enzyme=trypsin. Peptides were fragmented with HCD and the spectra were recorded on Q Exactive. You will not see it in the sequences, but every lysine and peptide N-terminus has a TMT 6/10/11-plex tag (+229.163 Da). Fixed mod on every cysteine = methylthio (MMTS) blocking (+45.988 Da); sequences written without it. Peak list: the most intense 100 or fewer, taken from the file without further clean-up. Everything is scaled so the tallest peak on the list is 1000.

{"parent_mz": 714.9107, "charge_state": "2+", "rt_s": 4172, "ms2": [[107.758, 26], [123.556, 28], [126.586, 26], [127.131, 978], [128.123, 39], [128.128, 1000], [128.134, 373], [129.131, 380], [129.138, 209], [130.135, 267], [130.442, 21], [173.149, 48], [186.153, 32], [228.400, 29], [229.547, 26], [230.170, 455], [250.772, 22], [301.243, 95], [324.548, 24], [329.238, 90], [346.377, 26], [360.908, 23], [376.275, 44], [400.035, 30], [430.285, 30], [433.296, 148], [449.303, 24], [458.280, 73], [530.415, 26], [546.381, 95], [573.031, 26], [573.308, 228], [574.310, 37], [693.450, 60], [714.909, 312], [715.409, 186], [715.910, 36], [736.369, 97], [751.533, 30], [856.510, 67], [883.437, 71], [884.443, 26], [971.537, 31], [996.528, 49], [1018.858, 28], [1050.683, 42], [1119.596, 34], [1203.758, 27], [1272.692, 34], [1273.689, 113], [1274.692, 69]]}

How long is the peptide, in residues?
Peptide length = 8 residues.

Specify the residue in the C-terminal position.
It is lysine (K).

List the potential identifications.
#1 VEDYFLGK	secure, 99%

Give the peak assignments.
m/z 127.131: reporter ion
m/z 128.123: reporter ion
m/z 128.128: reporter ion
m/z 128.134: reporter ion
m/z 129.131: reporter ion
m/z 129.138: reporter ion
m/z 130.135: reporter ion
m/z 230.170: intact tag
m/z 301.243: a1+
m/z 329.238: b1+
m/z 376.275: y1+
m/z 430.285: a2+
m/z 433.296: y2+
m/z 458.280: b2+
m/z 546.381: y3+
m/z 573.308: b3+
m/z 574.310: b3+ 13C
m/z 693.450: y4+
m/z 714.909: p++
m/z 715.409: p++ 13C
m/z 715.910: p++ 13C2
m/z 736.369: b4+
m/z 856.510: y5+
m/z 883.437: b5+
m/z 884.443: b5+ 13C
m/z 971.537: y6+
m/z 996.528: b6+

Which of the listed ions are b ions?
b1, b2, b3, b4, b5 and b6.